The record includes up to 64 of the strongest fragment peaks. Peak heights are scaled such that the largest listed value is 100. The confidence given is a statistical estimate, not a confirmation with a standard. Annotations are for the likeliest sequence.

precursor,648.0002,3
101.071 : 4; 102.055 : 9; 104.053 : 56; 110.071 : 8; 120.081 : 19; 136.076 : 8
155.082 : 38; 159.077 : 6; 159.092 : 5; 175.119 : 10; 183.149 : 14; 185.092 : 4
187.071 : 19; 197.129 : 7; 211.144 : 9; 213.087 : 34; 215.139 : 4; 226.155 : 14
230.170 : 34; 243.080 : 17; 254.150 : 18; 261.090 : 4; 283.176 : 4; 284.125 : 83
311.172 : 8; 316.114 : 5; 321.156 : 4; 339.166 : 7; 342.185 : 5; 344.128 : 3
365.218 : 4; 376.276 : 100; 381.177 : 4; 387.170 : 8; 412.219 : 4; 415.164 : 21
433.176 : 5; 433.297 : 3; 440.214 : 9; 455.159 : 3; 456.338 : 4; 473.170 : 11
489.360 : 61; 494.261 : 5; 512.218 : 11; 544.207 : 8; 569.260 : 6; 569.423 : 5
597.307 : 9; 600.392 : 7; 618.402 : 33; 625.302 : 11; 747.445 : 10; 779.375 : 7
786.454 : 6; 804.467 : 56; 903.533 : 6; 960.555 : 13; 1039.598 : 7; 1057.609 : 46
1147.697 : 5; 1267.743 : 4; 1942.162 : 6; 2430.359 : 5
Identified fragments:
  376.28 y(1)
  489.36 y(2)
  618.40 y(3)
  747.45 y(4)
  804.47 y(5)
  903.53 y(6)
  960.56 y(7)
  1057.61 y(8)
  1267.74 y(10)
  261.09 b(2)
  473.17 b(4)
  544.21 b(5)
  600.39 y(3)-H2O
  365.22 y(4)-H2O^2
  786.45 y(5)-H2O
  1039.60 y(8)-H2O
  243.08 b(2)-H2O
  455.16 b(4)-H2O
  102.06 a(1)
  155.08 PG internal
  159.08 DA-CO internal
  183.15 PL-CO internal
  185.09 PD-CO internal
  187.07 DA internal
  211.14 PL internal
  213.09 PD internal
  254.15 PGV internal
  284.13 PDA internal
  311.17 PGVG internal
  316.11 GEE internal
  342.19 MPL internal
  344.13 MPD internal
  415.16 MPDA internal
  440.21 PGVGE internal
  512.22 PDAMP internal
  569.26 PGVGEE internal
  625.30 PDAMPL internal
  104.05 imm(M)
  230.17 cleaved tag
Shortlist:
* [+42.0106]-SMPDAMPLPGVGEELK[+229.1629] - near certain, 99%
Modifications: acetylation on the N-terminus and a TMT 6/10/11-plex tag on K16; Monoisotopic mass: 1940.9790 Da; Bonds covered: 12 of 15; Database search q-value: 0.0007; Protein match: S-adenosylhomocysteine hydrolase-like protein 1 (AHCYL1, O43865); Location: 2-17; Precursor neutral mass: 1940.979 Da

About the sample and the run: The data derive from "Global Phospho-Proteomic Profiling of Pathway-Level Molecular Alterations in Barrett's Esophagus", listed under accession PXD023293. Material from Homo sapiens was analysed. Experimental condition: material: esophageal biopsy; multiplexed: Barrett's esophagus, paired adjacent normal and non-Barrett's control biopsies. Digest: trypsin. These spectra were measured on Q Exactive HF-X. Fragments with a clear isotope pattern were recalculated as singly charged ions.